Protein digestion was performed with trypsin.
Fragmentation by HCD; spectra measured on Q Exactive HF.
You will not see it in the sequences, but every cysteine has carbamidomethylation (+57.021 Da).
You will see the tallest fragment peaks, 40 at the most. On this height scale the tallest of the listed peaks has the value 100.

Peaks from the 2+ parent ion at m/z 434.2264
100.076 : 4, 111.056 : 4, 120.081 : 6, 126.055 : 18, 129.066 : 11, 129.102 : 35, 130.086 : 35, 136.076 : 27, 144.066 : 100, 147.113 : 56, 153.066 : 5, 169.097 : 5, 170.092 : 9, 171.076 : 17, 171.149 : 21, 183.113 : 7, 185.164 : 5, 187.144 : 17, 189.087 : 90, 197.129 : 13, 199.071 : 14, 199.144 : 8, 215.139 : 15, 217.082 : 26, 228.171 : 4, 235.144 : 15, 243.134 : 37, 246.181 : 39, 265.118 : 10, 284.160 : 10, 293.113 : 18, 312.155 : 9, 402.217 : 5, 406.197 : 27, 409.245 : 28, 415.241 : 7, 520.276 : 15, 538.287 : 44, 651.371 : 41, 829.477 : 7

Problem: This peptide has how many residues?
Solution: It contains 7 residues.

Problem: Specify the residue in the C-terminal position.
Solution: Residue: lysine (K).

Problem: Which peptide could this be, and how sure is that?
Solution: DTLEYVK
Estimated confidence: 99%

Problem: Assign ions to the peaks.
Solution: {"147.113": "y1", "246.181": "y2", "409.245": "y3", "538.287": "y4", "651.371": "y5", "217.082": "b2", "129.102": "y1-H2O", "130.086": "y1-NH3", "228.171": "y2-H2O", "520.276": "y4-H2O", "199.071": "b2-H2O", "312.155": "b3-H2O", "189.087": "a2", "187.144": "int TL-CO", "197.129": "int TL-H2O", "215.139": "int TL", "243.134": "int LE", "265.118": "int EY-CO", "293.113": "int EY", "406.197": "int LEY", "136.076": "Imm-Y"}

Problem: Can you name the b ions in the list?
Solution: b2.